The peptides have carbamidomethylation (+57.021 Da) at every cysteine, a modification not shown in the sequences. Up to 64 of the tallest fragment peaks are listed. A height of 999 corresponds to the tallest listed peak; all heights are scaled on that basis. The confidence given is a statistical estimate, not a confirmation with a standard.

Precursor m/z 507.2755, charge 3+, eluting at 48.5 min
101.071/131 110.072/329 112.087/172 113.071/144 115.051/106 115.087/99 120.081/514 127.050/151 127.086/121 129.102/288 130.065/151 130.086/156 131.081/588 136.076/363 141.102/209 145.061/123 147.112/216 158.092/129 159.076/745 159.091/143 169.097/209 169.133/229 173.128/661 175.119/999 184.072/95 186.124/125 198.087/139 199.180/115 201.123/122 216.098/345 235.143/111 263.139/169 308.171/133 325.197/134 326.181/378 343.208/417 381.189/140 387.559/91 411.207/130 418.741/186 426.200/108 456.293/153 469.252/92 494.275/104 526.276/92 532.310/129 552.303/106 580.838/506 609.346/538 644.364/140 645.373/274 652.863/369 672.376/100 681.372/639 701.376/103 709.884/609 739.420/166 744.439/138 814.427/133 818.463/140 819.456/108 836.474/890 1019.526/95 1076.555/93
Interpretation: TGGSGPARPPWLPAR
Assignment confidence: very high
Modified residues: none
Error: -0.6 ppm
Matched intensity: 62%
Bonds covered: 11 of 14
Observed mass: 1518.805 Da
Order not shown by the fragments: A7-R8, P10-W11, P13-A14
Annotation: y1 (175.119), y7 (836.474), b2 (159.076), y13^2+ (681.372), y14^2+ (709.884), a2 (131.081), y11^2+ (609.346), y10^2+ (580.838), y3 (343.208), y3-NH3 (326.181), y12^2+ (652.863), b3 (216.098), int(PA-CO) (141.102), int(PA) (169.097), y7^2+ (418.741), R-NH3 immonium (112.087), y6 (739.420), y4 (456.293), int(GS-H2O) (127.050), W immonium (159.091), int(PPW) (381.189), b3-H2O (198.087), y3-H2O (325.197), y9^2+ (532.310), y1-NH3 (158.092), int(GS) (145.061), y7-NH3 (819.456), int(GG) (115.051), int(PPWL) (494.275), y14-NH3^2+ (701.376)

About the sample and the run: Taxon: Homo sapiens. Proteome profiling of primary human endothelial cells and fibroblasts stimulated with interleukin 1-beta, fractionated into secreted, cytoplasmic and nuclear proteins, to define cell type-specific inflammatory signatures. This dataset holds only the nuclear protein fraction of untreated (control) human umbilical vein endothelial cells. The digest was prepared with trypsin. Ion dissociation was performed by HCD.